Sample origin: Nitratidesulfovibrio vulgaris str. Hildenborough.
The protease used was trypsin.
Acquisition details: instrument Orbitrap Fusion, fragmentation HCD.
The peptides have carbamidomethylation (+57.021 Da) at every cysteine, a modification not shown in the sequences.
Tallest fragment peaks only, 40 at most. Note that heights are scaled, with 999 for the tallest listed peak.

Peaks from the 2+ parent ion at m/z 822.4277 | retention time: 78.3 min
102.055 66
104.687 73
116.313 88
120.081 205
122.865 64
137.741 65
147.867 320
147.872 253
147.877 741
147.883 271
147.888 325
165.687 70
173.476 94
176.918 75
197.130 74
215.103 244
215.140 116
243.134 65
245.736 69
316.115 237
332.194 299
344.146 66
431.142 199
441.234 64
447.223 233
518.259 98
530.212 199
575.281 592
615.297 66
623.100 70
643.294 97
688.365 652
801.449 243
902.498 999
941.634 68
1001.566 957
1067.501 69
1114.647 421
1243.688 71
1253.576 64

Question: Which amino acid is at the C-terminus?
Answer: K (lysine).

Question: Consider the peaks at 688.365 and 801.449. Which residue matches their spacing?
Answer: A residue mass of 113.084, that of leucine or isoleucine (L/I), matches the observed gap of 113.084.

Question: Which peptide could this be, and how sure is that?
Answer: VDEGEIVTILGAN(deam)GAGK
Estimated confidence: 99%

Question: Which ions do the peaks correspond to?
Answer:
102.055  imm(E)
197.130  int. TI-H2O
215.103  b(2)
215.140  int. TI
243.134  int. EI
316.115  int. EGE
332.194  y(4)
344.146  b(3)
431.142  int. DEGE
447.223  y(5)
518.259  y(6)
530.212  b(5)
575.281  y(7)
615.297  a(6)
643.294  b(6)
688.365  y(8)
801.449  y(9)
902.498  y(10)
1001.566  y(11)
1114.647  y(12)
1243.688  y(13)

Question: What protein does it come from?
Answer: Branched-chain amino acid ABC transporter, ATP-binding protein (DVU_0716, Q72E63), residues 25 to 41.

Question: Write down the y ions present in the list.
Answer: y4, y5, y6, y7, y8, y9, y10, y11, y12 and y13.